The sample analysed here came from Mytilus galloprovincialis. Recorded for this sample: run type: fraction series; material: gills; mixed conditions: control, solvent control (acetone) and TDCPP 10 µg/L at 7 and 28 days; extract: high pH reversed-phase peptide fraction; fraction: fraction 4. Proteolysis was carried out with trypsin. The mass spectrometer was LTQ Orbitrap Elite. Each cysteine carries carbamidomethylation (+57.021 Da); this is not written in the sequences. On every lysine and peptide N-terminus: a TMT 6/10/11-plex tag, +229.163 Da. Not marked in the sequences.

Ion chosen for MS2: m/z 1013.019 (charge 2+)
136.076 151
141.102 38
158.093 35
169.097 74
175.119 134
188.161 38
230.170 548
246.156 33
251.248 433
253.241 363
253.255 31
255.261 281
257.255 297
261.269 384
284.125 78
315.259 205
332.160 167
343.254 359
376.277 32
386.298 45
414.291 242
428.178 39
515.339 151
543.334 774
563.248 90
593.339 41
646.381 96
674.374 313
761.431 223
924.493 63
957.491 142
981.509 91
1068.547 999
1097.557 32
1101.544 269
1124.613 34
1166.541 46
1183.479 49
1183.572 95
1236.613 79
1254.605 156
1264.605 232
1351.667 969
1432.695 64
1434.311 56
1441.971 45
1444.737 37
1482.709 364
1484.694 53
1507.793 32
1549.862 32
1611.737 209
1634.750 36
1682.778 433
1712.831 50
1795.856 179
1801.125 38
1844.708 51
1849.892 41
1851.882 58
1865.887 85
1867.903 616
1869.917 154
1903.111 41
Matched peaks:
175.119 y1 +R
246.156 y2 +A
593.339 y5 +YLA
761.431 y7 +PA
924.493 y8 +Y
981.509 y9 +G
1068.547 y10 +S
1183.572 y11 +D
1254.605 y12 +A
1351.667 y13 +P
1482.709 y14 +M
1611.737 y15 +E
1682.778 y16 +A
343.254 b1 +L
414.291 b2 +A
543.334 b3 +E
674.374 b4 +M
957.491 b7 +PAD
1101.544 b9 +SG
1264.605 b10 +Y
1432.695 b12 +PA
158.093 y1-NH3
1166.541 y11-NH3
315.259 a1
386.298 a2
515.339 a3
646.381 a4
1236.613 a10
141.102 internal PA-CO
169.097 internal PA
284.125 internal PAD
332.160 internal YPA
428.178 internal PADSG
136.076 immonium Y
230.170 tag ion
First choice: LAEMPADSGYPAYLAAR, 99%
Bonds covered: 13 of 16 | Measured neutral mass: 2024.023 Da